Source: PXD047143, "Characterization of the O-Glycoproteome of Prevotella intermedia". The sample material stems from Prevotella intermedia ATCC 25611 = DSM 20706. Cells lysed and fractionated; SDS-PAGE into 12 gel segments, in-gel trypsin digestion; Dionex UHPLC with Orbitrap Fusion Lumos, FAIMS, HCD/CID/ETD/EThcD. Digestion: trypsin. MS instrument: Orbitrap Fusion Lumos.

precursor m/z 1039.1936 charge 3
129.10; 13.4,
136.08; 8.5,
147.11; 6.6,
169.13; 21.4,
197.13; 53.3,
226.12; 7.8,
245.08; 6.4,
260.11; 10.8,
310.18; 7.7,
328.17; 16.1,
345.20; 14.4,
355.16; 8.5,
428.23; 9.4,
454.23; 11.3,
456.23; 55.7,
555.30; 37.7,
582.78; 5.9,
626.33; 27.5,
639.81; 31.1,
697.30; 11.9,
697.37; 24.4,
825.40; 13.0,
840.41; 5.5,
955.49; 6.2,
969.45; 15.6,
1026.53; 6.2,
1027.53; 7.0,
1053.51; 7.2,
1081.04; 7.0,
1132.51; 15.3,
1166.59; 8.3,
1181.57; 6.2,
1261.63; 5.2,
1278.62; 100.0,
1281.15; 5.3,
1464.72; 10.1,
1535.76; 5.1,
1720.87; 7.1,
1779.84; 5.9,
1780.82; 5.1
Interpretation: (+26.02)-VAMQVAAMKPVALDEASVPQEVKEEEYK
Assignment confidence: probable, 90%
Mods: an acetaldehyde adduct on the N-terminus; Calculated mass: 3114.5617 Da; Taxon: Prevotella intermedia; Precursor neutral mass: 3114.559 Da
Explained peaks: 129.10 [y1-H2O] | 136.08 [Y immonium] | 147.11 [y1] | 169.13 [a2] | 197.13 [b2] | 226.12 [int(PQ)] | 245.08 [int(DE)] | 260.11 [int(MQ)] | 310.18 [y2] | 328.17 [b3] | 355.16 [int(PQE)] | 428.23 [a4] | 454.23 [y7-NH3^2+] | 456.23 [b4] | 555.30 [b5] | 582.78 [y9-NH3^2+] | 626.33 [b6] | 639.81 [y10^2+] | 697.30 [y5] | 697.37 [b7] | 825.40 [y6] | 1053.51 [y8] | 1181.57 [y9] | 1278.62 [y10] | 1281.15 [y23^2+] | 1464.72 [y12] | 1535.76 [y13] | 1720.87 [b17-H2O] | 1779.84 [y15]